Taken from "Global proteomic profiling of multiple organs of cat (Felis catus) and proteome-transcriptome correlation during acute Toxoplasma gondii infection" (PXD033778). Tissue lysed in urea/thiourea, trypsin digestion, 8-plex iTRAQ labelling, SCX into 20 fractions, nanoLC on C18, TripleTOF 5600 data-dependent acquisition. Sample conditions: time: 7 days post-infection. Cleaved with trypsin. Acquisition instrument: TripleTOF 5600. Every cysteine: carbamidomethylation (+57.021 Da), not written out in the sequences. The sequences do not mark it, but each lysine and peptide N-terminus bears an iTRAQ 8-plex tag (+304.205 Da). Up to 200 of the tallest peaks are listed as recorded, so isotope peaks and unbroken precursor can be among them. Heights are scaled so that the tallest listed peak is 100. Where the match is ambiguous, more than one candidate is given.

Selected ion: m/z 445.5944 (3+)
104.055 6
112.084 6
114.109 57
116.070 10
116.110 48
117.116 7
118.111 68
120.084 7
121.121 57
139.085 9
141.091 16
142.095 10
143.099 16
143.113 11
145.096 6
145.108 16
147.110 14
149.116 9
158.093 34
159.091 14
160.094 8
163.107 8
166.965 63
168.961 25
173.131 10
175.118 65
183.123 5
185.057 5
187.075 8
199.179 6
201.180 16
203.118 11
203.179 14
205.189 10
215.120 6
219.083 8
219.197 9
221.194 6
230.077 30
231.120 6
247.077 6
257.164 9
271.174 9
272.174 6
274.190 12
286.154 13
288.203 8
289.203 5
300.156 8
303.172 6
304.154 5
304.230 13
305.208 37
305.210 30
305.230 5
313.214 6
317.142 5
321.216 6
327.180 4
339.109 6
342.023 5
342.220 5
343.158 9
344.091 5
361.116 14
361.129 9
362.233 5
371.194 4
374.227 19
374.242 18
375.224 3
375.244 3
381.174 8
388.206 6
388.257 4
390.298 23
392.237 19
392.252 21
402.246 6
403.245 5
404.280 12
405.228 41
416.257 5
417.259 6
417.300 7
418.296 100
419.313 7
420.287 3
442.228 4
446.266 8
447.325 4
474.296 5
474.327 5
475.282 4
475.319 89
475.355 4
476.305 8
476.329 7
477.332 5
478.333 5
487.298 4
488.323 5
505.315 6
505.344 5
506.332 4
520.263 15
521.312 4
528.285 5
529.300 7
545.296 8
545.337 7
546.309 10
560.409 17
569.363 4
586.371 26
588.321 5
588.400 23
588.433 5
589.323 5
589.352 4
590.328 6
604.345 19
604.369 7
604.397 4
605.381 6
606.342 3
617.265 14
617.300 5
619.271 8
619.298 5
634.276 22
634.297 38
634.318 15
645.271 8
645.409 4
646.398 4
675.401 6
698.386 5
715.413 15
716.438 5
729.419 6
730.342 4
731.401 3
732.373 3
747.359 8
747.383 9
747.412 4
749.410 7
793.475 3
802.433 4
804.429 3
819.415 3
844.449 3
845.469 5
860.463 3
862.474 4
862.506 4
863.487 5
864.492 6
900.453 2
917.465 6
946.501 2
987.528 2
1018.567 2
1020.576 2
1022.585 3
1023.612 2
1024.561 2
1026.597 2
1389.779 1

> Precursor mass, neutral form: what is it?
Neutral mass = 3 × (m/z − 1.00728) = 1333.761 Da.

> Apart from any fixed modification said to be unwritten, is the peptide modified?
Modifications to report: none.

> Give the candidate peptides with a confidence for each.
1) IGLINDMVR 0.99

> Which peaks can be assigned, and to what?
- immonium M, 104.055
- reporter, 114.109
- reporter, 116.110
- reporter, 117.116
- reporter, 118.111
- reporter, 121.121
- y1-17, 158.093
- y1, 175.118
- y3^2+, 203.118
- y2-17, 257.164
- y2, 274.190
- internal NDM, 361.116
- y3-17, 388.206
- a1, 390.298
- y3, 405.228
- b1, 418.296
- a2, 447.325
- b2, 475.319
- y4, 520.263
- a3, 560.409
- b3, 588.400
- y5-17, 617.265
- y5, 634.297
- y6-17, 730.342
- y6, 747.383
- y7, 860.463
- y8-17, 900.453

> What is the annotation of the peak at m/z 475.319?
The ion b2 gives the peak at m/z 475.319; it corresponds to the first 2 residues (IG), charge 1+.